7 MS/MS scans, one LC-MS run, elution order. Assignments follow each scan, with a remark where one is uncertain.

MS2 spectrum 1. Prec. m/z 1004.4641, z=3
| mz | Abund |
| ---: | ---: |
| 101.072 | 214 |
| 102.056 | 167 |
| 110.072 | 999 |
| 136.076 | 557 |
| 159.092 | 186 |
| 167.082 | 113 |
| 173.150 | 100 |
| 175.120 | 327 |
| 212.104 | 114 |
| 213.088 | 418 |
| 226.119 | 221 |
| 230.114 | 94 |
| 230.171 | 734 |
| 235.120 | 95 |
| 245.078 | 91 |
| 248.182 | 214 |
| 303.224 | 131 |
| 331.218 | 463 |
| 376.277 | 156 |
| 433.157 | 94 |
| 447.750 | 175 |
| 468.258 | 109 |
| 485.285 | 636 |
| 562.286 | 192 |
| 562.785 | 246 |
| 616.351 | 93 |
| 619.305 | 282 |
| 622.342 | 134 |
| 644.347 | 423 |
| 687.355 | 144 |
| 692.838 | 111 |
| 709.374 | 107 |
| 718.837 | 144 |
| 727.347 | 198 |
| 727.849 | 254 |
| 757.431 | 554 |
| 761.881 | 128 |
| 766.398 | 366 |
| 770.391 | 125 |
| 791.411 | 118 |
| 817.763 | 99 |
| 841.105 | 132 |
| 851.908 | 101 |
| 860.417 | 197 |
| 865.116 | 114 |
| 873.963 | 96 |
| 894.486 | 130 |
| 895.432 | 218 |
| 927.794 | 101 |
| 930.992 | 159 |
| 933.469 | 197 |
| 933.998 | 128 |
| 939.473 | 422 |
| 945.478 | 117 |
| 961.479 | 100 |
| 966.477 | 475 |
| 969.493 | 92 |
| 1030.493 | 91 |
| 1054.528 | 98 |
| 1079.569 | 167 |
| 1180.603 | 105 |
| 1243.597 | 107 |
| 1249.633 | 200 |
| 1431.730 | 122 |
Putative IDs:
- (tmt)-TPSELHNDNFS(ph)LS(ph)TIAEGSHPNVR 0.85
- (tmt)-TPSELHNDNFS(ph)LST(ph)IAEGSHPNVR 0.15
Calculated monoisotopic mass: 3010.3426 Da
Precursor mass error: +9.2 ppm
Organism: Mus musculus
Fragment ions under the best match: 102.056 (imm E), 110.072 (imm H), 175.120 (y1), 212.104 (int PN), 230.171 (tag ion), 235.120 (int HP), 303.224 (a1), 331.218 (b1), 447.750 (b6++), 468.258 (y4-NH3), 485.285 (y4), 562.286 (b8++), 562.785 (b8++ 13C), 616.351 (a4), 619.305 (b9++), 622.342 (y5), 644.347 (b4), 692.838 (b10++), 709.374 (y6), 727.347 (b11-H3PO4++), 727.849 (b11-H3PO4++ 13C), 757.431 (b5), 766.398 (y7), 894.486 (b6), 895.432 (y8), 966.477 (y9), 1079.569 (y10), 1180.603 (y11), 1249.633 (y12-H3PO4)

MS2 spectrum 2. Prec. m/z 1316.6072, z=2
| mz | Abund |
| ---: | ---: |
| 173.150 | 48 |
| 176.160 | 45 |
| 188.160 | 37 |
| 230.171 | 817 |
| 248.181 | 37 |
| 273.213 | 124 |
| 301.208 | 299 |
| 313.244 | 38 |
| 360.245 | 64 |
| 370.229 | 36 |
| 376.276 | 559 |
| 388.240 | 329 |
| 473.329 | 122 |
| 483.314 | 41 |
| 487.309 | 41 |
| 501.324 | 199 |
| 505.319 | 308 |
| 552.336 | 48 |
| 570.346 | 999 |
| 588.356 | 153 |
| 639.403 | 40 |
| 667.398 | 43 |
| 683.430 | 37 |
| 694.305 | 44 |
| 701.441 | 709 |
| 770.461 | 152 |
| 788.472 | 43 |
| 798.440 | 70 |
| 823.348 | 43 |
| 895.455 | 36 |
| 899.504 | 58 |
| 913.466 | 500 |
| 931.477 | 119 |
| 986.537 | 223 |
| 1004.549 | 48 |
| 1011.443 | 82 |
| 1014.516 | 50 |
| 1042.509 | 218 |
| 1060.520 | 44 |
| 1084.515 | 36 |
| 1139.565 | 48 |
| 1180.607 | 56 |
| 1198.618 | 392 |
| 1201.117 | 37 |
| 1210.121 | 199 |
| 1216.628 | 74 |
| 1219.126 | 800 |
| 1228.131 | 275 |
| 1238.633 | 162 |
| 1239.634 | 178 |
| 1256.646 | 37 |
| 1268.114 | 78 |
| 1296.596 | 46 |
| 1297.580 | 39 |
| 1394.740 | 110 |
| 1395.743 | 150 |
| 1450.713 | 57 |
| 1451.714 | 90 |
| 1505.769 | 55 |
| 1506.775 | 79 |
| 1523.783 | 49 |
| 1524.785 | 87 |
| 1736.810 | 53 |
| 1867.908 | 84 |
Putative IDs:
- (tmt)-ASLS(ph)PMDEPVPDSES(ph)PVEK(tmt) 0.75
- (tmt)-ASLS(ph)PMDEPVPDS(ph)ESPVEK(tmt) 0.20
Organism: Mus musculus
Fragment ions under the best match: 230.171 (tag ion), 273.213 (a1), 301.208 (b1), 360.245 (a2), 370.229 (b2-H2O), 376.276 (y1), 388.240 (b2), 473.329 (a3), 483.314 (b3-H2O), 487.309 (y2-H2O), 501.324 (b3), 505.319 (y2), 570.346 (b4-H3PO4), 667.398 (b5-H3PO4), 683.430 (y4-H2O), 701.441 (y4), 770.461 (y5-H3PO4), 798.440 (b6-H3PO4), 899.504 (y6-H3PO4), 913.466 (b7-H3PO4), 986.537 (y7-H3PO4), 1011.443 (b7), 1042.509 (b8-H3PO4), 1084.515 (y7), 1139.565 (b9-H3PO4), 1198.618 (y9-H3PO4), 1238.633 (b10-H3PO4), 1239.634 (b10-H3PO4 13C), 1296.596 (y9), 1394.740 (y11-H3PO4), 1395.743 (y11-H3PO4 13C), 1450.713 (b12-H3PO4), 1451.714 (b12-H3PO4 13C), 1523.783 (y12-H3PO4), 1524.785 (y12-H3PO4 13C)

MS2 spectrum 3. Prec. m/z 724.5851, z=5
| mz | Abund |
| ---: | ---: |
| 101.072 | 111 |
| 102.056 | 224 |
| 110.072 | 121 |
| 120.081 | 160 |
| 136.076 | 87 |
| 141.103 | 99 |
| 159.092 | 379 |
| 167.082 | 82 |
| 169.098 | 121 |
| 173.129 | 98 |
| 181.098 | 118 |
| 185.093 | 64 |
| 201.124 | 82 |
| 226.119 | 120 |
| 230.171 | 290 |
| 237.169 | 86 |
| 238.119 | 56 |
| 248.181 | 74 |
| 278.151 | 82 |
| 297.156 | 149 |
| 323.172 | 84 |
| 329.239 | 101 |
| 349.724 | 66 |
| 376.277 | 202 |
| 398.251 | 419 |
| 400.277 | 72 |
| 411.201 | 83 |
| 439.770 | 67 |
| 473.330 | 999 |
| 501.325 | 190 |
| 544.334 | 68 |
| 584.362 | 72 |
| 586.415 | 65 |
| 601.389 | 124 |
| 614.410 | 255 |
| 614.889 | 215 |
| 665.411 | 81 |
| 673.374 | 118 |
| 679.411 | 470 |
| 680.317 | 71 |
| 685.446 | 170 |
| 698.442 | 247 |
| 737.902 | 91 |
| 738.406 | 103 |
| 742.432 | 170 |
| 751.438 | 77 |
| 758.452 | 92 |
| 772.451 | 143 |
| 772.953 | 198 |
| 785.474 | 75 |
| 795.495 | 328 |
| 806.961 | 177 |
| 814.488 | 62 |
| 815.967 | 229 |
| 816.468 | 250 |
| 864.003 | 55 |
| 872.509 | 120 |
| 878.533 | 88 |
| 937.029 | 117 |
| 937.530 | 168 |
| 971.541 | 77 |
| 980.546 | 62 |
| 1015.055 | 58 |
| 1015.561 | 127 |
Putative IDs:
- (tmt)-VATLAEGK(tmt)EWSLESSPAQNWT(ph)PPQPK(tmt) 0.80
- (tmt)-VATLAEGK(tmt)EWSLESS(ph)PAQNWTPPQPK(tmt) 0.15
Organism: Mus musculus
Fragment ions under the best match: 101.072 (imm Q), 102.056 (imm E), 141.103 (int PA-CO), 159.092 (imm W), 167.082 (int SP-H2O), 169.098 (int PA), 173.129 (int SL-CO), 185.093 (int SP), 201.124 (int SL), 226.119 (int PQ), 230.171 (tag ion), 237.169 (y2++), 297.156 (int PAQ), 323.172 (int PPQ), 329.239 (b1), 349.724 (y4++), 376.277 (y1), 398.251 (y5++), 400.277 (b2), 411.201 (int PAQN), 439.770 (y6-H3PO4++), 473.330 (y2), 501.325 (b3), 544.334 (int EGK(tmt)), 584.362 (y3-NH3), 586.415 (a4), 601.389 (y3), 614.410 (b4), 614.889 (b8++), 673.374 (int EGK(tmt)E), 679.411 (b9++), 685.446 (b5), 698.442 (y4), 737.902 (y11-H3PO4++), 738.406 (y11-H3PO4++ 13C), 772.451 (b10++), 772.953 (b10++ 13C), 795.495 (y5), 806.961 (b11-H2O++), 814.488 (b6), 815.967 (b11++), 816.468 (b11++ 13C), 864.003 (b12-NH3++), 872.509 (b12++), 878.533 (y6-H3PO4), 937.029 (b13++), 937.530 (b13++ 13C), 971.541 (b14-H2O++), 980.546 (b14++), 1015.055 (b15-H2O++), 1015.561 (b15-H2O++ 13C)

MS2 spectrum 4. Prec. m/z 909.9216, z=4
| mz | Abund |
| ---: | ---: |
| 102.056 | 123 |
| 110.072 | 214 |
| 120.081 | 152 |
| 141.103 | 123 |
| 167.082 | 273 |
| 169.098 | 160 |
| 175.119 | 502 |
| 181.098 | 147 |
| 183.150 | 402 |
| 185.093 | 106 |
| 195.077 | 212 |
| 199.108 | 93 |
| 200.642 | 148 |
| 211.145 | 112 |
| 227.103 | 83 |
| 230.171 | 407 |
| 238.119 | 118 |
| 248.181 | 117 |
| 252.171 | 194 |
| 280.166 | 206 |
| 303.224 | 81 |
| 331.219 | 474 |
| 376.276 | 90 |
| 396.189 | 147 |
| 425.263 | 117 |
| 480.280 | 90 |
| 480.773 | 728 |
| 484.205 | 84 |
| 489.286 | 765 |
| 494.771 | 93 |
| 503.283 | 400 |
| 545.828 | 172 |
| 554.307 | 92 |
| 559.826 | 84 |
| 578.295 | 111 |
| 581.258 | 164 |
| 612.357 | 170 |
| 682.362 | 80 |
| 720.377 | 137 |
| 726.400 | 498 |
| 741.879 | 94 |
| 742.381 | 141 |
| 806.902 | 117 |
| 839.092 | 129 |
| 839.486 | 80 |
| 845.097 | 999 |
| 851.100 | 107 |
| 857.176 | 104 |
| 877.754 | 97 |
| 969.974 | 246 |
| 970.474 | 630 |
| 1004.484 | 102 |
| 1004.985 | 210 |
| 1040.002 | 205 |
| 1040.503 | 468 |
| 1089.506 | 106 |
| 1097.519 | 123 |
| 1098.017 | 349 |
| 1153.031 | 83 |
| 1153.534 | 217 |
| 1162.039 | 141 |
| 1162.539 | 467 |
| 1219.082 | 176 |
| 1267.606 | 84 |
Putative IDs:
- (tmt)-TPPSNLS(ph)PIEDAS(ph)PTEELRQAAEMEELHR 0.90
Calculated monoisotopic mass: 3635.6419 Da
Precursor mass error: +4.2 ppm
Fragment ions: 102.056 (imm E), 110.072 (imm H), 175.119 (y1), 230.171 (tag ion), 303.224 (a1), 331.219 (b1), 396.189 (int PPSN), 425.263 (y3), 554.307 (y4), 612.357 (b4), 726.400 (b5), 741.879 (y12++), 742.381 (y12++ 13C), 839.486 (b6), 969.974 (y16++), 1004.484 (y17-H3PO4++), 1004.985 (y17-H3PO4++ 13C), 1040.002 (y18-H3PO4++), 1040.503 (y18-H3PO4++ 13C), 1097.519 (y19-H3PO4++), 1162.039 (y20-H3PO4++)

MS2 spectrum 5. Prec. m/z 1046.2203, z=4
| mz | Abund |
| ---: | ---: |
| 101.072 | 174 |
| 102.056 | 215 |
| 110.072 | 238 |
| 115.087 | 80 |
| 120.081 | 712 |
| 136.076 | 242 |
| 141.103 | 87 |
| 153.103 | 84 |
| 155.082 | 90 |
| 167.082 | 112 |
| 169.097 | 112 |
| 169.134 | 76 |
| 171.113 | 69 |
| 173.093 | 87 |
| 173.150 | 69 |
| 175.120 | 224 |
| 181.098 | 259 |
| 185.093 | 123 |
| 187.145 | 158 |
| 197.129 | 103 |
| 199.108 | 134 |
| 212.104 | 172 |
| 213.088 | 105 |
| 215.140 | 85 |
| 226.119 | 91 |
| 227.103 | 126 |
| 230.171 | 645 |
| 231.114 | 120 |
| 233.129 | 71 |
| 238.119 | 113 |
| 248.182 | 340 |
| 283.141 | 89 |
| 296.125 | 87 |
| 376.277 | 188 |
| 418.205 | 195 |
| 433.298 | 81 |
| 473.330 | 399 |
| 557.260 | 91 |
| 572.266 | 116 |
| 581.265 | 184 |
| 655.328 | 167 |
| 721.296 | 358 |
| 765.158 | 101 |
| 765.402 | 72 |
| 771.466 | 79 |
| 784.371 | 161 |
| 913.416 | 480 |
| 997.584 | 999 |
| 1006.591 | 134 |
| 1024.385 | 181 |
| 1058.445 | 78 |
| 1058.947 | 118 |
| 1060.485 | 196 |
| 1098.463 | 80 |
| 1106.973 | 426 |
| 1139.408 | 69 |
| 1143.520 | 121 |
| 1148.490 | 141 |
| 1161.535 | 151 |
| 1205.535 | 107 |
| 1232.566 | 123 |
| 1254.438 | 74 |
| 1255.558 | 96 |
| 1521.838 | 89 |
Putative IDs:
- (tmt)-YFDEEFTAQTITIT(ph)PPEK(tmt)YDDDGMDGMDNER 0.95
Calculated monoisotopic mass: 4180.8212 Da
Precursor mass error: +7.4 ppm
Organism: Mus musculus
Fragment ions: 101.072 (imm Q), 102.056 (imm E), 120.081 (imm F), 136.076 (imm Y), 175.120 (y1), 230.171 (tag ion), 418.205 (y3), 655.328 (b3), 721.296 (y6), 765.402 (int EK(tmt)YD), 784.371 (b4), 913.416 (b5), 1024.385 (y9), 1058.445 (y16++), 1058.947 (y16++ 13C), 1060.485 (b6), 1098.463 (y17-NH3++), 1106.973 (y17++), 1139.408 (y10), 1143.520 (b7-H2O), 1148.490 (y18-H3PO4++), 1161.535 (b7), 1232.566 (b8), 1254.438 (y11), 1255.558 (y20-H3PO4++)

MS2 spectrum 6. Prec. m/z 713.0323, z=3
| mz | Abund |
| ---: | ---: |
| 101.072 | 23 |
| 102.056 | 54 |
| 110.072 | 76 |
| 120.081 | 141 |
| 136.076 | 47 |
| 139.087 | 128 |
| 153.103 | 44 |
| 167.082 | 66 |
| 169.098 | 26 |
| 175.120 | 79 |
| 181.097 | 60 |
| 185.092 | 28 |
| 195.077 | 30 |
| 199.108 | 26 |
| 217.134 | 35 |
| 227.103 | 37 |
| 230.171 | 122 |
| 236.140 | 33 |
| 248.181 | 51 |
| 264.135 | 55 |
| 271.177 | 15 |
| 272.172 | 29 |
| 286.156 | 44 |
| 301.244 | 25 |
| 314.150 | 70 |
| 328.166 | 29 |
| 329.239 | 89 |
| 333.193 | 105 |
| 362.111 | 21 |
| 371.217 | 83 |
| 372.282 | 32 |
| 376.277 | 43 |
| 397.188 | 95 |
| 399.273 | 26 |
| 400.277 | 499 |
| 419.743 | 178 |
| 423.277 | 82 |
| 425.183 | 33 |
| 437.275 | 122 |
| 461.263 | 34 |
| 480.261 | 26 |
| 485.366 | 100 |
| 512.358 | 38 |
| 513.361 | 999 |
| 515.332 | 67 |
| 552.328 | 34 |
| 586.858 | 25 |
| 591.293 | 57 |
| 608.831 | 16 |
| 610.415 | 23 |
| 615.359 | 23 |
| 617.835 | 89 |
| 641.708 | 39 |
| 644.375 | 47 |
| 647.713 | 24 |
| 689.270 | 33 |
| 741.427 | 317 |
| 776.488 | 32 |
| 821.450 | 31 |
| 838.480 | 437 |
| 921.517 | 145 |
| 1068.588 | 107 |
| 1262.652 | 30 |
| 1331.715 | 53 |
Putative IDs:
- (tmt)-VAIPPS(ph)PFT(ph)PPELNLR 0.99
Calculated monoisotopic mass: 2136.0624 Da
Precursor mass error: +5.9 ppm
Organism: Mus musculus
Fragment ions: 102.056 (imm E), 120.081 (imm F), 175.120 (y1), 199.108 (int PE-CO), 227.103 (int PE), 230.171 (tag ion), 271.177 (y2-NH3), 301.244 (a1), 329.239 (b1), 362.111 (int PPS(ph)), 371.217 (y6++), 372.282 (a2), 400.277 (b2), 419.743 (y7++), 461.263 (y8-H3PO4++), 485.366 (a3), 513.361 (b3), 515.332 (y4), 610.415 (b4), 644.375 (y5), 741.427 (y6), 776.488 (b6-H3PO4), 821.450 (y7-NH3), 838.480 (y7), 921.517 (y8-H3PO4), 1068.588 (y9-H3PO4)

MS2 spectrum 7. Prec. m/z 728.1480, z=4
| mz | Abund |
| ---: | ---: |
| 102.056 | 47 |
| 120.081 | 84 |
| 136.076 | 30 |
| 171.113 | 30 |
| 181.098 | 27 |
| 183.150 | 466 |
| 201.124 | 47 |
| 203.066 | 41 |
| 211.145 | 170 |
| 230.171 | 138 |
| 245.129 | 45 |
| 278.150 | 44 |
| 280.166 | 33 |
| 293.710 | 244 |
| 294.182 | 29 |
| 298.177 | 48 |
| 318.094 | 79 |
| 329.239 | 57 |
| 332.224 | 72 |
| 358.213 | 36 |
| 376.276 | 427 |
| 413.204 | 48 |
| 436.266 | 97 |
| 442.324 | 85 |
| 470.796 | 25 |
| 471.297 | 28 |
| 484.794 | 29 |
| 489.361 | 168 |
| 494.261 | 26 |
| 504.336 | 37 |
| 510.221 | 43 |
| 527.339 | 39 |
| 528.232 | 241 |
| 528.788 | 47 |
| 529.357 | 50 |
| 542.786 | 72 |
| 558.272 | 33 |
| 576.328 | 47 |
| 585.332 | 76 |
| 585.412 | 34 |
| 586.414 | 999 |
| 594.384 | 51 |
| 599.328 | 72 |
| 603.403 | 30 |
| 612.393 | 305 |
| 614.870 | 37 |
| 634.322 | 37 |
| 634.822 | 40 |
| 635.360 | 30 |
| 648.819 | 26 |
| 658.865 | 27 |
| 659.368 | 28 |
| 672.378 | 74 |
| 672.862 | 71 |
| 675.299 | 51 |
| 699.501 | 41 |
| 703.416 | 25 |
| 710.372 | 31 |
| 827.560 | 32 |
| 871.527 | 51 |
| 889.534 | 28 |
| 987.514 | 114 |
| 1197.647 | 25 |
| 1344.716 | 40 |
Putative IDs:
- (tmt)-VIST(ph)PPT(ph)PIFPISDDIGAIPIK(tmt) 0.98
Calculated monoisotopic mass: 2908.5410 Da
Precursor mass error: +7.5 ppm
Organism: Mus musculus
Fragment ions: 120.081 (imm F), 171.113 (int IG), 183.150 (int PI-CO), 201.124 (int IS), 203.066 (int SD), 211.145 (int PI), 230.171 (tag ion), 245.129 (int FP), 280.166 (int PIS-H2O), 293.710 (y3++), 298.177 (int PIS), 318.094 (int SDD), 329.239 (b1), 358.213 (int PIF), 376.276 (y1), 413.204 (int PISD), 442.324 (b2), 471.297 (int IFPI), 489.361 (y2), 528.232 (int PISDD), 529.357 (b3), 586.414 (y3), 612.393 (b4-H3PO4), 699.501 (y4), 710.372 (b4), 827.560 (y6), 987.514 (b7-H3PO4), 1197.647 (b9-H3PO4), 1344.716 (b10-H3PO4)

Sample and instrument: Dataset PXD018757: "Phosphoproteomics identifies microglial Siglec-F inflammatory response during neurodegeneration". The sample analysed here came from Mus musculus. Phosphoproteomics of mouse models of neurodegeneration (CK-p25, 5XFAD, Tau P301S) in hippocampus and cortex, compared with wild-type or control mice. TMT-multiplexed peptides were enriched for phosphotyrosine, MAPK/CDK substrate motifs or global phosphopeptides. The sample: method: TMT labelled, phosphopeptide enrichment, LC-MS/MS. Proteins were digested with trypsin. Spectra were acquired by HCD fragmentation.